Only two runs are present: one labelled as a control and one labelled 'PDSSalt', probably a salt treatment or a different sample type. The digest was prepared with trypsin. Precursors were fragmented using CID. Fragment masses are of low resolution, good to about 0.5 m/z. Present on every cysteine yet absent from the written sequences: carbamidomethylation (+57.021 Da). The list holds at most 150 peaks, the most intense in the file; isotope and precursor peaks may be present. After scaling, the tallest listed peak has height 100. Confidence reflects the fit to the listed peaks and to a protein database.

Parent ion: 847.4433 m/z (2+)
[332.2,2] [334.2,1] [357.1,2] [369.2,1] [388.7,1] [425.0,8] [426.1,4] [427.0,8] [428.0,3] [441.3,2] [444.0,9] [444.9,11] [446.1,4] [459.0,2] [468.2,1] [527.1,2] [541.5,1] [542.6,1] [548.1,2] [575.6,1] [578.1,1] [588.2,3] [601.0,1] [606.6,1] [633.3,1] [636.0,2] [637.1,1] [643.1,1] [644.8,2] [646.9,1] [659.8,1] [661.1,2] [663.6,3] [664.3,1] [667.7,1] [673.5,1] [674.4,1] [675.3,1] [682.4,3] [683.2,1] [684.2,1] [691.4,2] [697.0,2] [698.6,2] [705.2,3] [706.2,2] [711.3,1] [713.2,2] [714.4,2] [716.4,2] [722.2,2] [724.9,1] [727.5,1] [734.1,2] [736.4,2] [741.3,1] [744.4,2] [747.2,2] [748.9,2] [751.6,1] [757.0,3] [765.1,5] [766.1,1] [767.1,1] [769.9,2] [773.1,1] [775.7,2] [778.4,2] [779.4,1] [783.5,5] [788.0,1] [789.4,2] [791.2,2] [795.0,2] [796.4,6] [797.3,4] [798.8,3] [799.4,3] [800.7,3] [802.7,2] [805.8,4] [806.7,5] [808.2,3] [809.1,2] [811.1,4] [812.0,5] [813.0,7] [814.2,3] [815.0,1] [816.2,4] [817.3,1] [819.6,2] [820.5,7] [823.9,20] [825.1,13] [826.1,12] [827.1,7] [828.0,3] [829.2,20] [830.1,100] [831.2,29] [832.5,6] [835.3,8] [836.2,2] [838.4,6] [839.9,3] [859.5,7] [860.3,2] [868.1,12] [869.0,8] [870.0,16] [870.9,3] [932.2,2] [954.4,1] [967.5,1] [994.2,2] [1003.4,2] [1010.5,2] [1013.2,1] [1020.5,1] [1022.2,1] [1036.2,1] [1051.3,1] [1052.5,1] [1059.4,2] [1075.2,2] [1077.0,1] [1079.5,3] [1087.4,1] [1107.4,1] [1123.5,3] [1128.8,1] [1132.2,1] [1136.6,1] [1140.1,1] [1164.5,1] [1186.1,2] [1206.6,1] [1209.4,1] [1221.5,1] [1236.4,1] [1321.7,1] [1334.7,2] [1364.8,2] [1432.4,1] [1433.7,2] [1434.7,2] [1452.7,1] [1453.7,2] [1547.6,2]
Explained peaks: b7 (835.3) | b7 isotope (836.2) | precursor-H2O++ (838.4) | y8 (859.5) | y8 isotope (860.3) | y10 (1079.5) | b13 (1433.7)
Proposed sequence: IKDEEGYPAFALVNK
Conf.: 80%
Other possibilities: IKDEEGYPAFAIVNK [5%]
These differ only by I and L, which have the same mass.